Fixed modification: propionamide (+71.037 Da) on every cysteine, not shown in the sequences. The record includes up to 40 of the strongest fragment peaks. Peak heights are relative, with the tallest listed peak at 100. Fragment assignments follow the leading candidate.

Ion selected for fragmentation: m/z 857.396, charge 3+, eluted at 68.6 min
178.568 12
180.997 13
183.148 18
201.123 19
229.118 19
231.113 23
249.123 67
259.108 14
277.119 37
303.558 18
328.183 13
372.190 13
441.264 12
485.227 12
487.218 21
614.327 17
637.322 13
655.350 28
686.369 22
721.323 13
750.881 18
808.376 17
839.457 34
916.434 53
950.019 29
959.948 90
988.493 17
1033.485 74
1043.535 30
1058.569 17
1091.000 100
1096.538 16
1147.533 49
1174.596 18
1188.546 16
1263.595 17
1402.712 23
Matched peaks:
y7	655.350
y7²⁺	328.183
y13²⁺	686.369
y14²⁺ +E	750.881
y17²⁺ +DTD	916.434
y18²⁺ +S	959.948
y19²⁺ +F	1033.485
y20²⁺ +D	1091.000
y21²⁺ +I	1147.533
b2 +EF	277.119
b2-H2O	259.108
b3-H2O	372.190
b4-H2O	487.218
b6-H2O	721.323
a2	249.123
int ID-CO	201.123
int ID	229.118
Putative peptide: EFIDFSDTDEVFRGQEPGPAASR
Confidence: probable, 90%
Modified residues: none
Share of listed intensity explained: 64%
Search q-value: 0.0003
From protein: Exportin-4 (XPO4, F1MVW4)
Measured neutral mass: 2569.166 Da

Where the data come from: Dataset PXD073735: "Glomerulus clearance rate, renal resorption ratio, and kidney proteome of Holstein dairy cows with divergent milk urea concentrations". The sample was taken from Bos taurus. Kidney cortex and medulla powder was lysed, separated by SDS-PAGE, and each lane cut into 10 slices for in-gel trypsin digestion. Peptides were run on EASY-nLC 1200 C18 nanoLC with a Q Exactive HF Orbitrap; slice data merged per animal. Sample details: strain: German Holstein; material: kidney cortex and medulla; medium: total mixed ration, 15% crude protein. Enzyme: trypsin. The instrument was Q Exactive HF.